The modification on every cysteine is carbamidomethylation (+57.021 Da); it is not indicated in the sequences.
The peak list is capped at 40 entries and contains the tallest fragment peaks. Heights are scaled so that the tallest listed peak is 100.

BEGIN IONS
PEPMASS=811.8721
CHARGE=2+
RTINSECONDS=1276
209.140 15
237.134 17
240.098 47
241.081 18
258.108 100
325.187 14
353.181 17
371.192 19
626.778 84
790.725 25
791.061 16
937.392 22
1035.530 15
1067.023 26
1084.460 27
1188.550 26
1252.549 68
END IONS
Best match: EQLPAFEEEM[+15.9949]NAAK [0.90]
Monoisotopic mass: 1621.7294 Da; Intensity explained: 77%; Bond coverage: 4 of 13; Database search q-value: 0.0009; Measured neutral mass: 1621.730 Da; Order not fixed by the main ion series: E1-Q2, P4-A5, E7-K14
Annotation:
240.098  b2-H2O
241.081  b2-NH3
258.108  b2
353.181  b3-H2O
371.192  b3
626.778  y11++
937.392  y8
1084.460  y9
1188.550  y11-CH4SO
1252.549  y11

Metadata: Proteins briefly run into SDS-PAGE, excised as a single band, trypsin-digested; peptides analysed by LC-MS/MS on an Orbitrap Astral. Sample conditions: material: biological traces on historical clothing; extract: SDS-PAGE single band, trypsin digest. Digest: trypsin. Measured on Orbitrap Astral.